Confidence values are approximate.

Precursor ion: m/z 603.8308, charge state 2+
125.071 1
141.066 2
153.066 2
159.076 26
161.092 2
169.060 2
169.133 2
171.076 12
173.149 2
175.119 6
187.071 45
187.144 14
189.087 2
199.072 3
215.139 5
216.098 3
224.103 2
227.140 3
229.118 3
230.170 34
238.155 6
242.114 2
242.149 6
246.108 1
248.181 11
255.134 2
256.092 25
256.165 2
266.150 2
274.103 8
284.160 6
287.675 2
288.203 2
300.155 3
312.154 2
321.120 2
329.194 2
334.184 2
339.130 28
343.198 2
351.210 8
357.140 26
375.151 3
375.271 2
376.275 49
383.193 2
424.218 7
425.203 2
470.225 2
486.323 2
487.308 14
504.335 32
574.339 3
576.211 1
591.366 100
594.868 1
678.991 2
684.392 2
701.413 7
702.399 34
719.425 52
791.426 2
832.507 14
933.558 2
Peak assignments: y1 376.275, y2 504.335, y3 591.366, y4 719.425, y5 832.507, y6 933.558, b2 187.071, b3 274.103, b4 375.151, y2-H2O 486.323, y2-NH3 487.308, y3-NH3 574.339, y4-H2O 701.413, y4-NH3 702.399, y4-H2O++ 351.210, b2-H2O 169.060, b3-H2O 256.092, b4-H2O 357.140, b5-H2O 470.225, a2 159.076, a3 246.108, ST-CO internal 161.092, ST-H2O internal 171.076, TL-CO internal 187.144, ST internal 189.087, TL internal 215.139, QS internal 216.098, LQ internal 242.149, TLQ internal 343.198, whole tag 230.170
Suggested sequence: DASTLQSQK(+229.16)
Certainty: 0.99
Calculated monoisotopic mass: 1205.6455 Da; Bonds covered: 7 of 8; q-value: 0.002; From protein: High mobility group nucleosome-binding domain-containing protein 4 (HMGN4, O00479); Location: 74-82; Organism: Homo sapiens; Observed mass: 1205.647 Da

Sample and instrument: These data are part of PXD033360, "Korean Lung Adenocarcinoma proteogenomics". The sample is from Homo sapiens. Sample conditions: material: lung tissue; clinical group: never-smoker lung adenocarcinoma without EGFR or ALK alteration; extract: tryptic peptides, high-pH reversed-phase fraction, global proteome; fraction: 15. Protease for the digest: trypsin. Mass spectrometer Q Exactive, fragmentation HCD.